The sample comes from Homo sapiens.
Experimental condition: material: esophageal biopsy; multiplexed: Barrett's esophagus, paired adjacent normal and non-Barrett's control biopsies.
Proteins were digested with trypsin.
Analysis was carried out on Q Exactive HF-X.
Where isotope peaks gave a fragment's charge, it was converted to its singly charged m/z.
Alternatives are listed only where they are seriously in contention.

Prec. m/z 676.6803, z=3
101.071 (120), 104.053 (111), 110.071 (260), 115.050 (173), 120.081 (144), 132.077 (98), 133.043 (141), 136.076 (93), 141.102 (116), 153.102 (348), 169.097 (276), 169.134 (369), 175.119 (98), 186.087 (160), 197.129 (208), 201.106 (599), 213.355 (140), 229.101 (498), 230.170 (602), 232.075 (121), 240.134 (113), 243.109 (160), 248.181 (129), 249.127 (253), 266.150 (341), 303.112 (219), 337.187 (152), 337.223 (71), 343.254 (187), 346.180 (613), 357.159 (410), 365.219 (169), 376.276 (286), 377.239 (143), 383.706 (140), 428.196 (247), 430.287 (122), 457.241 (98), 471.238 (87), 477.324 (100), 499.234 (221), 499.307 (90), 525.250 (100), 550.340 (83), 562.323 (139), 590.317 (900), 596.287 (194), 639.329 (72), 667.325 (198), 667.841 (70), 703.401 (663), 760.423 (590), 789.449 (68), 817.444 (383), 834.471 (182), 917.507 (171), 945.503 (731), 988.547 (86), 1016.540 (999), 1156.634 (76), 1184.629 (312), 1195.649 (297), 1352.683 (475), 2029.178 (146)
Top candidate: [+229.1629]-LSC[+57.0215]IGGQAPAPVC[+57.0215]AAPMV
Conf.: secure, 99%
Modified residues: a TMT 6/10/11-plex tag on the N-terminus, carbamidomethylation on C3 and carbamidomethylation on C13 | Molecular formula: C84[13C]4H147N22[15N]O25S3 | Calculated monoisotopic mass: 2027.0205 Da | Precursor error: -0.7 ppm | Matched intensity: 60% | Cleavages seen: 11 of 17 | From protein: Mucin-5AC (MUC5AC, P98088) | Species: Homo sapiens | Neutral mass: 2027.019 Da | Order taken from the database: P9-A10, P11-A15, M17-V18
Identified fragments: {"249.127": "y2", "346.180": "y3", "343.254": "b1", "430.287": "b2", "590.317": "b3", "703.401": "b4", "760.423": "b5", "817.444": "b6", "945.503": "b7", "1016.540": "b8", "1184.629": "b10", "562.323": "a3", "789.449": "a6", "917.507": "a7", "988.547": "a8", "1156.634": "a10", "240.134": "int(APA)", "243.109": "int(GGQ)", "266.150": "int(PAP)", "303.112": "int(C[+57.0215]AA)", "337.187": "int(APAP)", "357.159": "int(PVC[+57.0215])", "365.219": "int(PAPV)", "428.196": "int(APVC[+57.0215])", "499.234": "int(PVC[+57.0215]AA)", "525.250": "int(PAPVC[+57.0215])", "596.287": "int(PAPVC[+57.0215]A)", "101.071": "imm(Q)", "104.053": "imm(M)", "133.043": "imm(C(cam))", "230.170": "intact tag"}